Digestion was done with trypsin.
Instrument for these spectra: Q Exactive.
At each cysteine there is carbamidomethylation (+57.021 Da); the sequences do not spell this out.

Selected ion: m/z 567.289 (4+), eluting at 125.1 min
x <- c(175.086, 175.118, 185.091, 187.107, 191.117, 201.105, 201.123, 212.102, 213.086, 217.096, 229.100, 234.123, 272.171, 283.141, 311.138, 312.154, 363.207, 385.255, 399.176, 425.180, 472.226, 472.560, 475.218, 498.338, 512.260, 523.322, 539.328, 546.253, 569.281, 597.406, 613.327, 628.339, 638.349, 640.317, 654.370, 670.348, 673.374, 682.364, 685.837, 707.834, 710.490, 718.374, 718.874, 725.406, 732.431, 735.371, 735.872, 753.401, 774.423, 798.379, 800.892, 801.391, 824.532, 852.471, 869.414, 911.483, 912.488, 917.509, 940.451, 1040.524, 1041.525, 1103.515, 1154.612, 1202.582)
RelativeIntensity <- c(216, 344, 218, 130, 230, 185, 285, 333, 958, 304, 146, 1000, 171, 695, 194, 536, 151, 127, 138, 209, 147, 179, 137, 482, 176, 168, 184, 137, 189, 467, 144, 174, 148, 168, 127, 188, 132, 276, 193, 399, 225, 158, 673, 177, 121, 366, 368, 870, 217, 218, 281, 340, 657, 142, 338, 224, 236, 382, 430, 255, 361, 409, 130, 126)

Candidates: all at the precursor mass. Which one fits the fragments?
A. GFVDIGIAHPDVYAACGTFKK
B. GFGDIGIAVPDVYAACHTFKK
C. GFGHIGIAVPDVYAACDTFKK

It is C, GFGHIGIAVPDVYAACDTFKK.

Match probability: 0.99
Labelled peaks: 523.32 y4+ | 638.35 y5+ | 798.38 y6+ | 869.41 y7+ | 940.45 y8+ | 1103.52 y9+ | 1202.58 y10+ | 707.83 y12++ | 472.23 y12+++ | 399.18 b4+ | 512.26 b5+ | 569.28 b6+ | 682.36 b7+ | 753.40 b8+ | 852.47 b9+ | 234.12 a3+ | 654.37 a7+ | 725.41 a8+ | 312.15 VPD internal | 475.22 PDVY internal | 546.25 PDVYA internal | 472.56 y12+++ isotope